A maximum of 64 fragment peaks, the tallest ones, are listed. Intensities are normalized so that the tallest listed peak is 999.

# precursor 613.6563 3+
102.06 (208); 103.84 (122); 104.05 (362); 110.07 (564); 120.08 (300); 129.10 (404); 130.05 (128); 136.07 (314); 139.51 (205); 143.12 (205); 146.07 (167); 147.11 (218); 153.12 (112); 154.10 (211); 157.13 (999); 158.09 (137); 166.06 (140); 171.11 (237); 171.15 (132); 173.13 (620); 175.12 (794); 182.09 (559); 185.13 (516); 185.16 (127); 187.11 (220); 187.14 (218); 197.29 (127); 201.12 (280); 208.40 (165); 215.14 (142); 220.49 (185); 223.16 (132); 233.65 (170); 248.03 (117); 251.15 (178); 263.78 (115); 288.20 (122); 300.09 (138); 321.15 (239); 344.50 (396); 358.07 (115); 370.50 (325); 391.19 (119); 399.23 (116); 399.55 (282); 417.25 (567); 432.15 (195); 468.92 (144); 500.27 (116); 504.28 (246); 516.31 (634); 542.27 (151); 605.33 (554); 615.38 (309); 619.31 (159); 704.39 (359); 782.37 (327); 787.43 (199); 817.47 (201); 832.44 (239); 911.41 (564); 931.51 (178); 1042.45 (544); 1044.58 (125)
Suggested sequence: HIHASFNNTIVTITDR (confidence 0.90)
PTMs: none
Mass error: +1.9 ppm
Intensity explained: 20%
Bonds covered: 7 of 15
Termini: one end was not made by the enzyme
Order taken from the database: H1-I2, H3-T9, T14-D15
Peak identities: y1 = 175.12 | y3 = 391.19 | y4 = 504.28 | y5 = 605.33 | y6 = 704.39 | y7 = 817.47 | b2 = 251.15 | y1-NH3 = 158.09 | a2 = 223.16 | imm. H = 110.07 | imm. F = 120.08

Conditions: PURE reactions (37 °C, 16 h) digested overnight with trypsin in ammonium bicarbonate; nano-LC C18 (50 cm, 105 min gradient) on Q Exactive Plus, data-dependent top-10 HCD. Experimental condition: material: cell-free expression reaction (PURE system); time: 16 h at 37 °C; extract: tryptic digest. Enzyme: trypsin.